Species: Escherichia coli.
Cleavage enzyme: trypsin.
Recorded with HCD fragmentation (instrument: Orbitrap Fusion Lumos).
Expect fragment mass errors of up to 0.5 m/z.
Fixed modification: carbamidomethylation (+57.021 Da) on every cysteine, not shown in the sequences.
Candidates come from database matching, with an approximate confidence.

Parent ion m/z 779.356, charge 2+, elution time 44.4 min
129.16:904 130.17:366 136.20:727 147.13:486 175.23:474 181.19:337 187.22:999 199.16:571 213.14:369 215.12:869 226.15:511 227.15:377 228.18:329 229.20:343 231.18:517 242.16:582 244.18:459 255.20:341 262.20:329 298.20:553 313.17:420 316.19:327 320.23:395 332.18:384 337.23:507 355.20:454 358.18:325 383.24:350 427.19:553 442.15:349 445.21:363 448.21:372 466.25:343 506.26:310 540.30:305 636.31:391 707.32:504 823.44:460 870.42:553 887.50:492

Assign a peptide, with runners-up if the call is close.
{"ENSEDIYAGIEW[+3.9949]K": 0.90}

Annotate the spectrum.
147.13 = y1; 337.23 = y2; 466.25 = y3; 636.31 = y5; 707.32 = y6; 870.42 = y7; 244.18 = b2; 442.15 = b4-H2O; 136.20 = imm(Y)

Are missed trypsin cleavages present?
There are none.

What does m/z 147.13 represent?
The peak at m/z 147.13 comes from y1, that is, the last residue (K), charge 1+.

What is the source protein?
Isocitrate dehydrogenase [NADP] (icd, P08200), residues 154 to 166.

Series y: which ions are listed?
y1, y2, y3, y5, y6 and y7.